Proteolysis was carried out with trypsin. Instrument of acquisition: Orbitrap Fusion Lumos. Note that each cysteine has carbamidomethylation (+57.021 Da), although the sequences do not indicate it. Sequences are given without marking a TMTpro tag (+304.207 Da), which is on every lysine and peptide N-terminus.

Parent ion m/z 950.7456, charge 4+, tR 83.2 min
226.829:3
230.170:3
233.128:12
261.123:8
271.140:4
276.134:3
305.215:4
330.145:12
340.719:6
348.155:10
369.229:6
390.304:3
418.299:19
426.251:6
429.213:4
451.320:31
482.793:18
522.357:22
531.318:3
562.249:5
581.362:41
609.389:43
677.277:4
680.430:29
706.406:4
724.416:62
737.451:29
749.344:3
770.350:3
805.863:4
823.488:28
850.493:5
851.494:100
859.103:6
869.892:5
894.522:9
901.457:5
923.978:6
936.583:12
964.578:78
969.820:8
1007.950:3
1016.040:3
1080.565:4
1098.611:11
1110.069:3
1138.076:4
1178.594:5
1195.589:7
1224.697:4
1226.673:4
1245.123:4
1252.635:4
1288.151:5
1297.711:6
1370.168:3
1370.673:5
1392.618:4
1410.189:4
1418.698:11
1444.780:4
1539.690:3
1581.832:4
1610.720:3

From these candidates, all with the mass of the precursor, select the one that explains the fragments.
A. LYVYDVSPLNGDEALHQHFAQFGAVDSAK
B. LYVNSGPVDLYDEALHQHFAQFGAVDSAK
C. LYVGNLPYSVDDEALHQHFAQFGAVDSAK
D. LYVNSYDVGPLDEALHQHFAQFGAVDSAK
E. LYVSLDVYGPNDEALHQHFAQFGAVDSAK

Select C (LYVGNLPYSVDDEALHQHFAQFGAVDSAK).

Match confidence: 99%
Peak annotations: 233.128 = internal PY-CO | 261.123 = internal PY | 271.140 = internal VGN | 276.134 = internal QF | 305.215 = tag ion | 330.145 = internal PYS-H2O | 348.155 = internal PYS | 390.304 = a1 | 418.299 = b1 | 451.320 = y1 | 522.357 = y2 | 562.249 = internal PYSVD | 581.362 = b2 | 609.389 = y3 | 677.277 = internal PYSVDD | 680.430 = b3 | 706.406 = y4-H2O | 724.416 = y4 | 737.451 = b4 | 823.488 = y5 | 851.494 = b5 | 894.522 = y6 | 901.457 = b21+++ | 923.978 = y14++ | 936.583 = a6 | 964.578 = b6 | 1016.040 = y16++ | 1080.565 = y17++ | 1098.611 = y8 | 1110.069 = b17++ | 1138.076 = y18++ | 1178.594 = b18++ | 1195.589 = y19++ | 1224.697 = b8 | 1226.673 = y9 | 1245.123 = y20++ | 1297.711 = y10 | 1370.168 = y22++ | 1370.673 = y22++ iso1 | 1410.189 = y23-NH3++ | 1418.698 = y23++ | 1444.780 = y11 | 1581.832 = y12